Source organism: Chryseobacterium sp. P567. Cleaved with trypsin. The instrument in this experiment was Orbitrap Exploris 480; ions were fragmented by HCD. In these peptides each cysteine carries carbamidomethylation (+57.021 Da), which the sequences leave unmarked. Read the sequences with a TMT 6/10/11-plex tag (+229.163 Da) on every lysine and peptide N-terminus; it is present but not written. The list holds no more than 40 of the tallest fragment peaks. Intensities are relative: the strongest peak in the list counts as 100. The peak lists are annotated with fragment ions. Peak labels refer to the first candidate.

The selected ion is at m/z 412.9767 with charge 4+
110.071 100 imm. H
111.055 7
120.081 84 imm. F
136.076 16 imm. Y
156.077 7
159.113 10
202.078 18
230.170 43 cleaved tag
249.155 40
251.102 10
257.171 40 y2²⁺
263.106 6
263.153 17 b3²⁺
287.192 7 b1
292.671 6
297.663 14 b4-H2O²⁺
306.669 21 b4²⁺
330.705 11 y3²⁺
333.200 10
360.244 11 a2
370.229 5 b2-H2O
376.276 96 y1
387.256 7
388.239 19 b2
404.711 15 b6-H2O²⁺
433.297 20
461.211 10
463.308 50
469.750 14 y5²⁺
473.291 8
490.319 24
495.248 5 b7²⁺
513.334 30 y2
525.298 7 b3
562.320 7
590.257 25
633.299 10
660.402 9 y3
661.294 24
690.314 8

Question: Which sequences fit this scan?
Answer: GTHSVDYFHK - confident

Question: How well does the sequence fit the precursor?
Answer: Referenced to the computed m/z of 412.9766, the error is +0.1 ppm.

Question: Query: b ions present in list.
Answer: b1, b2, b3, b4 and b7.

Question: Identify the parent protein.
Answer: succinate dehydrogenase (EU348_02085, A0A411DI48, Chryseobacterium indologenes), residues 526 to 535 (other genes whose proteins hold it: 3).

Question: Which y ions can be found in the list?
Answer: y1, y2, y3 and y5.